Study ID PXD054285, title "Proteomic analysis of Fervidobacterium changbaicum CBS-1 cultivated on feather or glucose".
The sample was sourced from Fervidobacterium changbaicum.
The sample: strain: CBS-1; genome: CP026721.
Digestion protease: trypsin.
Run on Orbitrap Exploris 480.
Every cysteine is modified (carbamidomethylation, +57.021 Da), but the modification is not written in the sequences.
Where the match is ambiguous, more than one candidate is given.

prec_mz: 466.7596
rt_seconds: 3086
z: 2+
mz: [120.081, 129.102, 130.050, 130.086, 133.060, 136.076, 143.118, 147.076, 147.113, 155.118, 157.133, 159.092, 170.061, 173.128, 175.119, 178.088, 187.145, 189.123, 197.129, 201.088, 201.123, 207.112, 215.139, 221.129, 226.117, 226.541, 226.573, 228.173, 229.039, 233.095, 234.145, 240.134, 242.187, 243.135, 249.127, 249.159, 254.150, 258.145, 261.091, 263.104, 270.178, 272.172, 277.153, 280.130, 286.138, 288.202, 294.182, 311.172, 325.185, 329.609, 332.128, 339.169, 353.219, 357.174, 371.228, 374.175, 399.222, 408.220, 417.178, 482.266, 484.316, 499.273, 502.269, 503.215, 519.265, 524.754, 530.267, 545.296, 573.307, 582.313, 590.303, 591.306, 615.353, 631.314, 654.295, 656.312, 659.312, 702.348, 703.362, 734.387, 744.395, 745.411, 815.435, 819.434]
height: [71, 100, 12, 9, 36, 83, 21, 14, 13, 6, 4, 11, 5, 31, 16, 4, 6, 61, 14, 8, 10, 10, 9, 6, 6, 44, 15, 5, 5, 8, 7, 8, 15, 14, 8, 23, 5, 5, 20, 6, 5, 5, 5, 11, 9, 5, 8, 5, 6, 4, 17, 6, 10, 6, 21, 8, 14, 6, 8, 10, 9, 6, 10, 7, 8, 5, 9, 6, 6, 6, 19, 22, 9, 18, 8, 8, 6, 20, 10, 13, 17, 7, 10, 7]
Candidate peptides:
* IKEIMEAV 99%
Mods: none | Chemical formula: C41H73N9O13S | Mass error: -0.2 ppm | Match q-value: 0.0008 | Protein: Pyridoxal 5'-phosphate synthase subunit PdxS (pdxS, A0ABX5QT63) | Protein positions: 66-73 | Organism: Fervidobacterium changbaicum | Specificity: one end was not made by the enzyme | Stretches of unproven order: none
Matched peaks: 189.123 = y2, 371.228 = b3, 744.395 = b6, 242.187 = b2, 353.219 = b3-H2O, 815.435 = b7, 615.353 = b5, 484.316 = b4, 819.434 = y7, 234.145 = b4-NH3++, 408.220 = b7++